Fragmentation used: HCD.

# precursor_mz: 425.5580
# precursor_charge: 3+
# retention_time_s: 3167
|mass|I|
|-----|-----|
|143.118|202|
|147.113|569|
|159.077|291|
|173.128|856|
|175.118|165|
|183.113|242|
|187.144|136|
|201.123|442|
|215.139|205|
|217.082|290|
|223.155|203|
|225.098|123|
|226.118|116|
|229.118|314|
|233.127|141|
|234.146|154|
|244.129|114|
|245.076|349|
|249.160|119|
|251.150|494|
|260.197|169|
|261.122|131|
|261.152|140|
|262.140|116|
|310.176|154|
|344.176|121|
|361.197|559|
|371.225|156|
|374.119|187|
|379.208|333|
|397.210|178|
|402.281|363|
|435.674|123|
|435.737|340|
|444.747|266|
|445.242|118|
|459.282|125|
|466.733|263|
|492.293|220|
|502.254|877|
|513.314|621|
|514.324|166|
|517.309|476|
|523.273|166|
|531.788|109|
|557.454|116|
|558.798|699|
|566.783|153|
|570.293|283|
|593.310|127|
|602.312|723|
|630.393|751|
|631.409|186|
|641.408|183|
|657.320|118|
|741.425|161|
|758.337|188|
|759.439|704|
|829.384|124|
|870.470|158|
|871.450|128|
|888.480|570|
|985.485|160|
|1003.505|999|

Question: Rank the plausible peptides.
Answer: ASLDEELDRVK, probability 99%

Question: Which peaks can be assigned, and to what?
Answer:
1003.505 y8
502.254 y8++
173.128 int(SL-CO)
630.393 y5
602.312 y10++
759.439 y6
558.798 y9++
888.480 y7
147.113 y1
517.309 y4
201.123 int(SL)
402.281 y3
245.076 int(DE)
435.737 y7-H2O++
229.118 int(LD)
159.077 b2
217.082 int(DE-CO)
444.747 y7++
183.113 int(SL-H2O)
374.119 int(DEE)
741.425 y6-H2O
985.485 y8-H2O
870.470 y7-H2O
871.450 y7-NH3
593.310 y10-H2O++